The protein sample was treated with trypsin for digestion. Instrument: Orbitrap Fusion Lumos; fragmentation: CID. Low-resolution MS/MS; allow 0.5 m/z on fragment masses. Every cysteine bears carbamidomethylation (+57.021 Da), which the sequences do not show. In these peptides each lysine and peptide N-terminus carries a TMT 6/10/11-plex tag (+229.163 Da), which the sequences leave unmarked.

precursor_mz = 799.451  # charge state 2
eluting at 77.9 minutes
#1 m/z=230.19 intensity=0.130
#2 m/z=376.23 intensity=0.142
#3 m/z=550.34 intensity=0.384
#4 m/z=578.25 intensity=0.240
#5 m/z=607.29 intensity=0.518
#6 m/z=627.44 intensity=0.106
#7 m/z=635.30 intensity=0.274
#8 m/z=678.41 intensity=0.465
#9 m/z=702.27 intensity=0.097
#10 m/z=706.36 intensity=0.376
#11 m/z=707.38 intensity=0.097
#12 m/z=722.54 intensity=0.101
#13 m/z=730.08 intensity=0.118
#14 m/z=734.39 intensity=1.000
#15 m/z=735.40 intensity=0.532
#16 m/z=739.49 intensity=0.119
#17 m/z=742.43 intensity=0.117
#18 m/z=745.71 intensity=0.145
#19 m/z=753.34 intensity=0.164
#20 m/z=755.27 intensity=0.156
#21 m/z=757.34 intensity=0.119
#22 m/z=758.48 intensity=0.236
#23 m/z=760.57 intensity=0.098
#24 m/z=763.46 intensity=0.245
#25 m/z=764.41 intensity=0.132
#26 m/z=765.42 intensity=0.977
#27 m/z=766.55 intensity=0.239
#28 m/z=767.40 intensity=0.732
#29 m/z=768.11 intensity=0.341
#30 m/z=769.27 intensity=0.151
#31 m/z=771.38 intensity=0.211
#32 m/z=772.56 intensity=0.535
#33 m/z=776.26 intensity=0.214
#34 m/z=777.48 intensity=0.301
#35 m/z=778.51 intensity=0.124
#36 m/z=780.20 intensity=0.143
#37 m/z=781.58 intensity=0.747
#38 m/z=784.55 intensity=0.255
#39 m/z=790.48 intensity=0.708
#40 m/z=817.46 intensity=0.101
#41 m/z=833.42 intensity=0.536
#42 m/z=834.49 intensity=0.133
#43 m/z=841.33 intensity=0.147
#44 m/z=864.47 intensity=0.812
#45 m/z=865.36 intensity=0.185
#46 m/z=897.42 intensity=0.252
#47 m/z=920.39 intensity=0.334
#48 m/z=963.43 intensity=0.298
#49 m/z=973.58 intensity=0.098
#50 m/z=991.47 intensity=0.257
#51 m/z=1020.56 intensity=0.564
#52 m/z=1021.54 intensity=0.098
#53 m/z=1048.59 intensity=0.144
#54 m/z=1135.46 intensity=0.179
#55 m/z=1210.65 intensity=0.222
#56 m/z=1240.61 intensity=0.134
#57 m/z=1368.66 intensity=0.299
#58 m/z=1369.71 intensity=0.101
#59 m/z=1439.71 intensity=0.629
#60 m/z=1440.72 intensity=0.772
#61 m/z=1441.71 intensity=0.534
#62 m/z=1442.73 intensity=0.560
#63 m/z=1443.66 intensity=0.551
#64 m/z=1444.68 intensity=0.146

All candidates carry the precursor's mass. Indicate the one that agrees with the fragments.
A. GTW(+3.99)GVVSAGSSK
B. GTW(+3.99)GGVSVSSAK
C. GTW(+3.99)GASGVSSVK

A, namely GTW(+3.99)GVVSAGSSK.

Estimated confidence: good
Peak assignments:
- y1, 376.23
- y4, 607.29
- y5, 678.41
- y6, 765.42
- y7, 864.47
- y9, 1020.56
- y10, 1210.65
- b3, 578.25
- b4, 635.30
- b5, 734.39
- b6, 833.42
- b7, 920.39
- b8, 991.47
- b9, 1048.59
- b10, 1135.46
- b8-H2O, 973.58
- a5, 706.36
- y3 or a3, 550.34
- y8 or a8, 963.43
- p-H2O^2, 790.48
- b5 iso1, 735.40
- y6 iso1, 766.55
- b6 iso1, 834.49
- y7 iso1, 865.36
- y9 iso1, 1021.54